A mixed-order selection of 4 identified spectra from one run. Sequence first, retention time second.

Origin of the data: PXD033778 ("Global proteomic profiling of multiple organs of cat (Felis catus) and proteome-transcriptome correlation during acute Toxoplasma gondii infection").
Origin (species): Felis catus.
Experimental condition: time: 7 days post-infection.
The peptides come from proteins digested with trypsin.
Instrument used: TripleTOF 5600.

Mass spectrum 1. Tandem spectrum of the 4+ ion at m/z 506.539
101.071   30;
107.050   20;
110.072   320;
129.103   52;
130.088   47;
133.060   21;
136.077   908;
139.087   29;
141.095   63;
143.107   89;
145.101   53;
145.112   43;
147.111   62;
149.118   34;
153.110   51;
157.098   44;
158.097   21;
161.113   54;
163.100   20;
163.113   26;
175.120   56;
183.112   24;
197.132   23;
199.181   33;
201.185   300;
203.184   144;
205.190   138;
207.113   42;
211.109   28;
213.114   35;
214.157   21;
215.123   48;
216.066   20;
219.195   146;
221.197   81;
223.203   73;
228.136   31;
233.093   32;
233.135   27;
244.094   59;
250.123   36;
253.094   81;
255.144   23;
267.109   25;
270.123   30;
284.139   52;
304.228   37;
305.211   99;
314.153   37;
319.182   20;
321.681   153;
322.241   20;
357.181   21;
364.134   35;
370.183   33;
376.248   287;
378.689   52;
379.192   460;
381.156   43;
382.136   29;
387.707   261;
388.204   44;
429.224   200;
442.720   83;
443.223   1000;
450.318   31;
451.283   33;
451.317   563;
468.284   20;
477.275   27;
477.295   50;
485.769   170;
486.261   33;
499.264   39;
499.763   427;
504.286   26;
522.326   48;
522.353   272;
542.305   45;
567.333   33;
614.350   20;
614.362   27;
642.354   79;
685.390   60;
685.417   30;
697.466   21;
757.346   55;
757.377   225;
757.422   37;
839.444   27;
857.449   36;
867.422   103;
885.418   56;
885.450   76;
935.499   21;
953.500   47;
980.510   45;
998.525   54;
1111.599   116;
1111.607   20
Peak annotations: [(451.32, "y1 +K[+304.2054]"), (522.35, "y2 +A"), (685.42, "y3 +Y"), (376.25, "b1 +[+304.2054]-A"), (642.35, "b3 +EH"), (321.68, "b3++"), (757.38, "b4 +D"), (379.19, "b4++"), (885.45, "b5 +Q"), (443.22, "b5++"), (998.53, "b6 +L"), (499.76, "b6++"), (1111.61, "b7 +L"), (370.18, "b4-H2O++"), (867.42, "b5-H2O"), (980.51, "b6-H2O"), (477.30, "a2"), (614.36, "a3"), (228.14, "int LN"), (244.09, "int DQ"), (253.09, "int HD"), (267.11, "int EH"), (382.14, "int EHD"), (101.07, "Imm-Q"), (110.07, "Imm-H"), (136.08, "Imm-Y"), (305.21, "intact tag")]
Sequence: [+304.2054]-AEHDQLLLNYAK[+304.2054] (prob. 0.99)
Recorded at 25.1 min

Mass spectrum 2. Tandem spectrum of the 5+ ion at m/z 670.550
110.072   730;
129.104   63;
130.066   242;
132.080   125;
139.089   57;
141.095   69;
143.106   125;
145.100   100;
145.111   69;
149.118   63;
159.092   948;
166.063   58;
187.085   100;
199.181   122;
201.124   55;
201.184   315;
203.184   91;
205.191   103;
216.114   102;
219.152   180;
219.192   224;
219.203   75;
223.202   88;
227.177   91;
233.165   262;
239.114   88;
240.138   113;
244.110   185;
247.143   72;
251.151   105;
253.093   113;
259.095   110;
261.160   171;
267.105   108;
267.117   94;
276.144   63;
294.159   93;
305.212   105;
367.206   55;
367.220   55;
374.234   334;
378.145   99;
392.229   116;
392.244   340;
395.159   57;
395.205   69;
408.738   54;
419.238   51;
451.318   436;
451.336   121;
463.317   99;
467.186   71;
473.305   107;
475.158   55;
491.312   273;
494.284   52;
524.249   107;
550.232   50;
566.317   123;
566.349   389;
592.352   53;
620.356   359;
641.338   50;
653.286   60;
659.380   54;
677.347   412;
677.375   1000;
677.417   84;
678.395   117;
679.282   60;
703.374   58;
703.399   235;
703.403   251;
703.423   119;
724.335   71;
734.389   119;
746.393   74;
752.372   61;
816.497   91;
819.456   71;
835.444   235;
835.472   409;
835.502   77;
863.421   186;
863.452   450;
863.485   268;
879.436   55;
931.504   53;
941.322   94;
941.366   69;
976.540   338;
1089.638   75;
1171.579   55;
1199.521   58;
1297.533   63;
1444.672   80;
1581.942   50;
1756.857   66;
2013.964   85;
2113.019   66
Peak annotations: [(451.32, "y1 +K[+304.2054]"), (566.35, "y2 +D"), (703.40, "y3 +H"), (931.50, "y5 +DI"), (2013.96, "y15"), (2113.02, "y16 +V"), (392.24, "b1 +[+304.2054]-S"), (491.31, "b2 +V"), (620.36, "b3 +E"), (677.38, "b4 +G"), (863.45, "b5 +W"), (976.54, "b6 +I"), (1171.58, "y7-H2O"), (473.31, "b2-H2O"), (463.32, "a2"), (199.18, "int IL-CO"), (201.12, "int VT"), (216.11, "int GW-CO"), (227.18, "int IL"), (233.17, "int LF-CO"), (244.11, "int GW"), (247.14, "int FV"), (251.15, "int IH"), (253.09, "int HD"), (259.10, "int EE"), (261.16, "int LF"), (395.21, "int TGVH"), (467.19, "int HEEA"), (110.07, "Imm-H"), (159.09, "Imm-W"), (305.21, "intact tag")]
Sequence: [+304.2054]-SVEGWILFVTGVHEEATEEDIHDK[+304.2054] (prob. 0.99)
Recorded at 42.5 min

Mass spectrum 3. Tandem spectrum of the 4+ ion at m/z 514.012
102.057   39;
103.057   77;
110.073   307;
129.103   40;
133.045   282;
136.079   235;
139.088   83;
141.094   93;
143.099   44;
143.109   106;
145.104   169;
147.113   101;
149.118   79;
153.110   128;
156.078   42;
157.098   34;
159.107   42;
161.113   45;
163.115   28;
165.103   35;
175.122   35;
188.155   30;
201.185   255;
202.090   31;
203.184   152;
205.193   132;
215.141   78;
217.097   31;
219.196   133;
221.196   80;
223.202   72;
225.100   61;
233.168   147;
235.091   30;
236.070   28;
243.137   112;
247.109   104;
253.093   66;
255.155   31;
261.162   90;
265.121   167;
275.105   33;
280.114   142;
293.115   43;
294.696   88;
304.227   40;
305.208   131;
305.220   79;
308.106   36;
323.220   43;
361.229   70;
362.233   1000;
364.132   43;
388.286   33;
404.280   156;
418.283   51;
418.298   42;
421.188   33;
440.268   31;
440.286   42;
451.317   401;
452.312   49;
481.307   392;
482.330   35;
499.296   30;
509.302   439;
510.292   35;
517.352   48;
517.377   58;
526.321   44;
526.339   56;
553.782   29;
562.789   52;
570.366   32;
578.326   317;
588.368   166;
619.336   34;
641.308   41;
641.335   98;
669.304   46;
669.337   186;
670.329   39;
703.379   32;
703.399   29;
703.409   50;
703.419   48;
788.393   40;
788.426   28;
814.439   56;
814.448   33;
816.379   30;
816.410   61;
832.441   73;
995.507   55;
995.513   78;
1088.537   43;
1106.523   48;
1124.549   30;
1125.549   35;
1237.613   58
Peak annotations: [(451.32, "y1 +K[+304.2054]"), (588.37, "y2 +H"), (294.70, "y2++"), (703.40, "y3 +D"), (832.44, "y4 +E"), (995.51, "y5 +Y"), (1124.55, "y6 +E"), (562.79, "y6++"), (1237.61, "y7 +L"), (362.23, "b1 +[+304.2054]-G"), (509.30, "b2 +F"), (669.34, "b3 +C[+57.0215]"), (816.41, "b4 +F"), (570.37, "y2-H2O"), (814.44, "y4-H2O"), (1106.52, "y6-H2O"), (553.78, "y6-H2O++"), (481.31, "a2"), (641.34, "a3"), (421.19, "int C[+57.0215]FL"), (110.07, "Imm-H"), (1125.55, "y6 iso1")]
Sequence: [+304.2054]-GFC[+57.0215]FLEYEDHK[+304.2054] (prob. 0.99)
Recorded at 30.8 min

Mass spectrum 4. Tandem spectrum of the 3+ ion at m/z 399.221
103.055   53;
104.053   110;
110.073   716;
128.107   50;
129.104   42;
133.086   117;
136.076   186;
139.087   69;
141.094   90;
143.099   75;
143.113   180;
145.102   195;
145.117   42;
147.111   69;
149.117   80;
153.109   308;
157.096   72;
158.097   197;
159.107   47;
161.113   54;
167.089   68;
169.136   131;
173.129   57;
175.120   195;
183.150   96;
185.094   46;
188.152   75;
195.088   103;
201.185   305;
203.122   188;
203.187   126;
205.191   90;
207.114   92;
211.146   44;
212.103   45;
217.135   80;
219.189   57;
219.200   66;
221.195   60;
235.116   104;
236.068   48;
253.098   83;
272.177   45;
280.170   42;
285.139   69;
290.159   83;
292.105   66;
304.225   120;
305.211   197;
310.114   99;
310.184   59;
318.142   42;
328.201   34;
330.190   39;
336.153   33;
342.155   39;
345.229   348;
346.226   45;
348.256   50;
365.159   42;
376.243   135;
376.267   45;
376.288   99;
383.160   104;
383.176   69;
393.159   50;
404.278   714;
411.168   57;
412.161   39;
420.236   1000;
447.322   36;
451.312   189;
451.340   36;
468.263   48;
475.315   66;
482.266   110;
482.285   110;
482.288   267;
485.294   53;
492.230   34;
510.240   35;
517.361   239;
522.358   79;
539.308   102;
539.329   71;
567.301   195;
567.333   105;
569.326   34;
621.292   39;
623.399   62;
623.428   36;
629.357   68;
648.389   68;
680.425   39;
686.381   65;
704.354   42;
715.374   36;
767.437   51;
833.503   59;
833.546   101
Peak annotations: [(175.12, "y1 +R"), (345.23, "y3 +GL"), (482.29, "y4 +H"), (629.36, "y5 +F"), (420.24, "b1 +[+304.2054]-D"), (567.30, "b2 +F"), (328.20, "y3-NH3"), (539.31, "a2"), (686.38, "a3"), (342.16, "int FHG"), (110.07, "Imm-H"), (305.21, "intact tag")]
Sequence: [+304.2054]-DFFHGLR (prob. 0.98)
Recorded at 25.3 min